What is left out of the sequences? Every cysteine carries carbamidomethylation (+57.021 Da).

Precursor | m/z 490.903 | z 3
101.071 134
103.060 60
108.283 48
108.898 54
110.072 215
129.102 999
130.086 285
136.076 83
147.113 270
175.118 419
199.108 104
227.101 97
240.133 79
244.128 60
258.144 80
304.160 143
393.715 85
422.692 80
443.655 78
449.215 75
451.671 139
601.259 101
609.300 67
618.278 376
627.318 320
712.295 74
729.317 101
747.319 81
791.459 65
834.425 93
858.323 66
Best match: KAQGQGGPEQGEER
Confidence: 0.90
Modifications: none; Molecular formula: C58H95N21O24; Calculated mass: 1469.6859 Da; Matched intensity: 36%; Bond coverage: 5 of 13
Labelled peaks: 101.071 -> Imm-Q | 175.118 -> y1 | 304.160 -> y2 | 422.692 -> y7++ | 601.259 -> y5-NH3 | 618.278 -> y5 | 627.318 -> b7 | 729.317 -> y6-H2O | 747.319 -> y6

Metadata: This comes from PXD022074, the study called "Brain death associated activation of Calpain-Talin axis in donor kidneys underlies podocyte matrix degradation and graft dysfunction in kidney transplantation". The sample was sourced from Homo sapiens. Recorded for this sample: run type: fraction series; material: kidney cortex biopsy, pooled; fraction: gel slice 05. Digested with trypsin. The mass spectrometer used for acquisition was Q Exactive HF.